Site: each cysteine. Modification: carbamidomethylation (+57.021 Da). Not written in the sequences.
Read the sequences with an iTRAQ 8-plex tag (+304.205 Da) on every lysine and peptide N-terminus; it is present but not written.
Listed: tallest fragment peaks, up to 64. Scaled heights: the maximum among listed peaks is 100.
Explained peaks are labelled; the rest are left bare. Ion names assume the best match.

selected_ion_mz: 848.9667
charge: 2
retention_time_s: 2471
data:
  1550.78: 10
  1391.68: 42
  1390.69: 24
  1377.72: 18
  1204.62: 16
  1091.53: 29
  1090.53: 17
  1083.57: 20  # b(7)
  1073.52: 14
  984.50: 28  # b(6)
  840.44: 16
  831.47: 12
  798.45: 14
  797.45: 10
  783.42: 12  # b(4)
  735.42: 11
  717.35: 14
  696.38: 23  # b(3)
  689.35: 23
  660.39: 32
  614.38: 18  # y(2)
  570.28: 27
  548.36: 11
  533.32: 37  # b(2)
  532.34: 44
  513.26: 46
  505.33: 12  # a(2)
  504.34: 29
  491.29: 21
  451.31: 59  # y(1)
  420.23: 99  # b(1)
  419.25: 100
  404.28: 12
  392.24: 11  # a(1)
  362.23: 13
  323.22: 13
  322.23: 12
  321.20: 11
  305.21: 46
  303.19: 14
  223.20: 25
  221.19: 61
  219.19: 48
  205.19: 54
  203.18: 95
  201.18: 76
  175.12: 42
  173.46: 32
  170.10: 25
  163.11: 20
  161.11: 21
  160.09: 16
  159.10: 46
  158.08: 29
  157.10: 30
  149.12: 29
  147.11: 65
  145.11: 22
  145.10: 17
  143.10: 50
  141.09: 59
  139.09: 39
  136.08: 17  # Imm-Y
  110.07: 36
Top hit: DLYSSNVYK, 0.99
Modified residues: only the fixed ones
Calculated monoisotopic mass: 1695.9293 Da
Mass error: -6.2 ppm
Intensity explained: 17%
Bond coverage: 7 of 8
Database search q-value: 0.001
Precursor neutral mass: 1695.919 Da
Residues the ladder does not order: S5-N6

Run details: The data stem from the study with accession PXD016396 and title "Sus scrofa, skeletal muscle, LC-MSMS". The biological source of the sample is Sus scrofa domesticus. Muscle lysed in SDS/urea buffer with PMSF, reduced with TCEP, alkylated with iodoacetamide, trypsin digested, iTRAQ 8-plex labelled, pooled and fractionated; nano-LC-MS/MS on an Orbitrap instrument. The digest was prepared with trypsin. Measured on Orbitrap Fusion (HCD).